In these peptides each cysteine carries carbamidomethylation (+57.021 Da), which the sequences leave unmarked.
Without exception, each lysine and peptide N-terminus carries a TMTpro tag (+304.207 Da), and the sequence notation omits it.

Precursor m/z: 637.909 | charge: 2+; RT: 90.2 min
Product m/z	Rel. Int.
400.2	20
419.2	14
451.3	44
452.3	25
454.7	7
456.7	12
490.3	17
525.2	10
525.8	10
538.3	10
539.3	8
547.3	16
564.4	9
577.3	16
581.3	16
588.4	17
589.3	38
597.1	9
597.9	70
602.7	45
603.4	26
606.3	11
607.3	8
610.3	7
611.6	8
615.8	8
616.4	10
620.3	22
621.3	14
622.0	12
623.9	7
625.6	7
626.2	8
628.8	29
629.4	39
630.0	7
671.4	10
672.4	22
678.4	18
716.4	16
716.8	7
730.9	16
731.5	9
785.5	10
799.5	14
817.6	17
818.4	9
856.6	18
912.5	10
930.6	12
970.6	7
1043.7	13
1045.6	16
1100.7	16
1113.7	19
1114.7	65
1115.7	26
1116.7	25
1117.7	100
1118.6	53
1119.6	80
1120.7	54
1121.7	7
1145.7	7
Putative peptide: NAILTILGR (prob. 0.99)
Mods: only the fixed ones
Chemical formula: C51[13C]7H104N14[15N]2O15
Matched intensity: 19%
Bonds covered: 8 of 8
Protein match: N-acetylmuramic acid 6-phosphate etherase (murQ, A0A291QAZ4)
Position in protein: 292-300
Residues whose order the peaks leave open: none
Identified fragments: y6 = 672.4, y7 = 785.5, y8 = 856.6, b1 = 419.2, b2 = 490.3, b3 = 603.4, b4 = 716.4, b5 = 817.6, b6 = 930.6, b7 = 1043.7, b8 = 1100.7, b5-H2O = 799.5, b6-H2O = 912.5, prec-H2O^2 = 629.4, b5+i = 818.4

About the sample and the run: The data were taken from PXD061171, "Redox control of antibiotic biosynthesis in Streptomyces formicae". Sampled organism(s): Streptomyces formicae. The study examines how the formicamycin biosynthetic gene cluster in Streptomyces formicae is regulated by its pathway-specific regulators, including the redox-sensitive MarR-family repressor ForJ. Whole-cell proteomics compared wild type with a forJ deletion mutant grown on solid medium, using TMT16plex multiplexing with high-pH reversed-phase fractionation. Recorded for this sample: material: whole-cell biomass; medium: SFM agar; time: 5 days growth. Proteolysis: trypsin. Acquisition details: instrument Orbitrap Eclipse, fragmentation CID. The fragment scans are low resolution (about ±0.5 m/z).